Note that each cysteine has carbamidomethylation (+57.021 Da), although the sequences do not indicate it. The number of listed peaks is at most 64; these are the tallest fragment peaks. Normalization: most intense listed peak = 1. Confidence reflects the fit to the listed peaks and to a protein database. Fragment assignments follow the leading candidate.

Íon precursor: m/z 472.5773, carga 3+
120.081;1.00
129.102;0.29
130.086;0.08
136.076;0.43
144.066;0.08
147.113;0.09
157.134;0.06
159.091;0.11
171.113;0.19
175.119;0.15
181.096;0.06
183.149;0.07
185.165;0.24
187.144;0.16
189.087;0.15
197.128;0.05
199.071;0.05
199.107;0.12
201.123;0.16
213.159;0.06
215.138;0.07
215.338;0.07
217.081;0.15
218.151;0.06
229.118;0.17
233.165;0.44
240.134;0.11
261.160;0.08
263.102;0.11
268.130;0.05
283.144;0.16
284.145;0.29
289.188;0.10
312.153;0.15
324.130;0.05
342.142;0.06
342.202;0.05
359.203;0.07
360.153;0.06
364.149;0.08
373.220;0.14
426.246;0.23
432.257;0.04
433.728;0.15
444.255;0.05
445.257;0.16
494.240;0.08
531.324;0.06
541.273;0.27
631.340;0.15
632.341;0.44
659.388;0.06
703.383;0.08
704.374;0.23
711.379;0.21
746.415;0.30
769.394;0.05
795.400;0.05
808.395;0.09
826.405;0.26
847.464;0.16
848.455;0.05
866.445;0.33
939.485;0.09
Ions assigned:
m/z 147.113: y1 +K
m/z 218.151: y2 +A
m/z 289.188: y3 +A
m/z 426.246: y4 +H
m/z 541.273: y5 +D
m/z 711.379: y7 +GL
m/z 826.405: y8 +D
m/z 939.485: y9 +L
m/z 261.160: b2 +LF
m/z 129.102: y1-H2O
m/z 130.086: y1-NH3
m/z 201.123: y2-NH3
m/z 808.395: y8-H2O
m/z 233.165: a2
m/z 324.130: internal DHA
m/z 364.149: internal FDT
m/z 120.081: imm(F)
Possible peptides: {"LFDTLDGLDHAAK": "99%"}
Backbone bonds with an ion: 9 of 12
Source protein: Oxygen-evolving enhancer protein 3, chloroplastic (BRADI_1g25430v3, A0A2K2DL07)
Protein positions: 232-244
Precursor neutral mass: 1414.710 Da

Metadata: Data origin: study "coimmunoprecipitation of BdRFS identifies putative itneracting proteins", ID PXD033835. Material from Brachypodium distachyon was analysed. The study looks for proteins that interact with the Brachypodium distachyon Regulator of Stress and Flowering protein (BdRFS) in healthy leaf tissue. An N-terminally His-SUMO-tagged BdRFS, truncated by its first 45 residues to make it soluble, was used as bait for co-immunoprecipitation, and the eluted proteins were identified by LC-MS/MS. Recorded for this sample: material: leaf; health: healthy; extract: co-immunoprecipitation eluate, in-gel trypsin digest. Digested with trypsin. Mass spectrometer used: Q Exactive HF. Processing: isotope clusters collapsed and converted to charge 1; other peaks left as measured.